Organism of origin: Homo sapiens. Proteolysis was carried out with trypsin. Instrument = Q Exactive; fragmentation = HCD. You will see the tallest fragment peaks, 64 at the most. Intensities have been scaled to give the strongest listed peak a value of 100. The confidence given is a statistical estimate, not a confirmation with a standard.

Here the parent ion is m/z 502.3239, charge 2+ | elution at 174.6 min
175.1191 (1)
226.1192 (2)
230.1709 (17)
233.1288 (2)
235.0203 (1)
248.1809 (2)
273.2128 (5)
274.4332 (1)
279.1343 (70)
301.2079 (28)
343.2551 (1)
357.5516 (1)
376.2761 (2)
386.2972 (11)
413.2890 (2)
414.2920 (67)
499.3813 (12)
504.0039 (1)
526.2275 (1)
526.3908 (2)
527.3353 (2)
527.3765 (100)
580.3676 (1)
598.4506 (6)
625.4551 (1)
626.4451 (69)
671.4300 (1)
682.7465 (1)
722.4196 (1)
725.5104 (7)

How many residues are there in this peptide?
Peptide length = 7 residues.

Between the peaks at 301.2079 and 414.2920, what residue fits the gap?
That is a gap of 113.0841, so it matches leucine or isoleucine (L/I) (residue mass 113.0841).

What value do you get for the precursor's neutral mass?
1002.633 Da, which is the difference m/z − 1.00728 multiplied by 2.

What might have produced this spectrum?
[TMT6plex]-ALIVVPY (probable, 85%); [TMT6plex]-ALLVVPY (unlikely, 5%)

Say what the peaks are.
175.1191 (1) [none]
226.1192 (2) [none]
230.1709 (17) [whole tag]
233.1288 (2) [none]
235.0203 (1) [none]
248.1809 (2) [none]
273.2128 (5) [a1]
274.4332 (1) [none]
279.1343 (70) [y2]
301.2079 (28) [b1]
343.2551 (1) [none]
357.5516 (1) [none]
376.2761 (2) [none]
386.2972 (11) [a2]
413.2890 (2) [none]
414.2920 (67) [b2]
499.3813 (12) [a3]
504.0039 (1) [none]
526.2275 (1) [none]
526.3908 (2) [none]
527.3353 (2) [none]
527.3765 (100) [b3]
580.3676 (1) [none]
598.4506 (6) [a4]
625.4551 (1) [none]
626.4451 (69) [b4]
671.4300 (1) [none]
682.7465 (1) [none]
722.4196 (1) [none]
725.5104 (7) [b5]

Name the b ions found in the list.
b1, b2, b3, b4 and b5.